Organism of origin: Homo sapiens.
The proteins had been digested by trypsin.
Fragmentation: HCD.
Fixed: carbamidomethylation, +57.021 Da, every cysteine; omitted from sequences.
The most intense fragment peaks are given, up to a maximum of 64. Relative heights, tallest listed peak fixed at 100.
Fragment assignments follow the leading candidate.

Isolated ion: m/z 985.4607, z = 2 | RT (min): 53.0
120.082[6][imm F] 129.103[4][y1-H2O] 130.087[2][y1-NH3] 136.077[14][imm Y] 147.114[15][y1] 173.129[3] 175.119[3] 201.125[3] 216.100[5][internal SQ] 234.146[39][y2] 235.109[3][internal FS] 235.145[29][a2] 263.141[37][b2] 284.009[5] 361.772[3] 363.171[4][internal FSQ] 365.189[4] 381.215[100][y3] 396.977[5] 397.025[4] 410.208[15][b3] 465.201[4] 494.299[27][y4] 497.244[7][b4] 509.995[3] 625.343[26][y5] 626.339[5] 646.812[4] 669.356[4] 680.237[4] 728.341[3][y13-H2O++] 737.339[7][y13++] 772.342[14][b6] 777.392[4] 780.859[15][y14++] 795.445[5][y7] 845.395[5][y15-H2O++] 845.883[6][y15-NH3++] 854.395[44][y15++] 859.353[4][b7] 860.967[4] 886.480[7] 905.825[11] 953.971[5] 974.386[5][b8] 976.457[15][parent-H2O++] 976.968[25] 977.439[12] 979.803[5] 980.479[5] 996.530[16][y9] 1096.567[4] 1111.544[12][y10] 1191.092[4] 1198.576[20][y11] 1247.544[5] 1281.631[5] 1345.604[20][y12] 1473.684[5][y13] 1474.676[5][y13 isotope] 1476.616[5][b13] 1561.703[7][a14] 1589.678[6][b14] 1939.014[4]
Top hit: YVFSQM(ox)SDSNGLMIFSK
Chance of being right: 99%
Lower-ranked matches: nothing close
Mods: oxidation on M6
Monoisotopic mass: 1968.8961 Da
Error: +5.4 ppm
Observed mass: 1968.907 Da
Stretches of unproven order: Y1-V2, S9-N10, G11-L12